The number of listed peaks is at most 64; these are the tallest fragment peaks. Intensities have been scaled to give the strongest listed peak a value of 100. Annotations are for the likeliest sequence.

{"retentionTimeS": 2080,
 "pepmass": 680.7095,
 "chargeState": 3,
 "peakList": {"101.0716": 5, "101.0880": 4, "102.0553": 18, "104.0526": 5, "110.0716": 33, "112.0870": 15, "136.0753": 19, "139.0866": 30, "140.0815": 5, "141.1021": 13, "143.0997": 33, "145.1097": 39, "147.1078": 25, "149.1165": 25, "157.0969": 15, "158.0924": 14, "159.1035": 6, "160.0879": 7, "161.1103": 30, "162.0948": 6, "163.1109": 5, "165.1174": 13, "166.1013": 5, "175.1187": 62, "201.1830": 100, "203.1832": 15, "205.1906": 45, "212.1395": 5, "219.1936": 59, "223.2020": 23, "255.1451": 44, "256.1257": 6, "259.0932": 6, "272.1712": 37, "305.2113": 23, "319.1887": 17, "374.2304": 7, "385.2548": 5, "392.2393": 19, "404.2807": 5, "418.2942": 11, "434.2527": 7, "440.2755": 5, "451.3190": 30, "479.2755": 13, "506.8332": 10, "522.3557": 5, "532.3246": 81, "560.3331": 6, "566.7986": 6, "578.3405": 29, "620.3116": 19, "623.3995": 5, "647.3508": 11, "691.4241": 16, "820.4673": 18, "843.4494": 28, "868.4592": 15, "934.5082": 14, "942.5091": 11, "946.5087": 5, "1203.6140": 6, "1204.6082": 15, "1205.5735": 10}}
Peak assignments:
mz,ion
175.1187,y1 +R
272.1712,y2 +P
385.2548,y3 +L
532.3246,y4 +F
647.3508,y5 +D
392.2393,b1 +(+304.21)-S
479.2755,b2 +S
578.3405,b3 +V
691.4241,b4 +L
820.4673,b5 +E
934.5082,b6 +N
158.0924,y1-NH3
255.1451,y2-NH3
843.4494,y7-NH3
942.5091,y8-NH3
1203.6140,y10-NH3
560.3331,b3-H2O
102.0553,imm E
112.0870,imm R-NH3
305.2113,cleaved tag
Suggested sequence: (+304.21)-SSVLENFVGRDFLPR (prob. 99%)
Modifications: an iTRAQ 8-plex tag on the N-terminus | Chemical formula: C85[13C]7H146N25[15N]O26 | Theoretical neutral mass: 2039.1107 Da | Precursor error: -2.0 ppm | Explained intensity: 39% | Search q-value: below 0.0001 | Precursor neutral mass: 2039.107 Da

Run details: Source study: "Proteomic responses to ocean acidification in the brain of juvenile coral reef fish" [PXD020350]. Sample from Acanthochromis polyacanthus. Sample details: material: whole brain; time: juvenile, 5 weeks old; extract: protein, tryptic peptides, SCX fractionated; mixed channels: control and elevated CO2 (short-term, long-term, inter-generational) for sensitive and tolerant parental phenotypes. Protein digestion was performed with trypsin. The instrument was Q Exactive HF.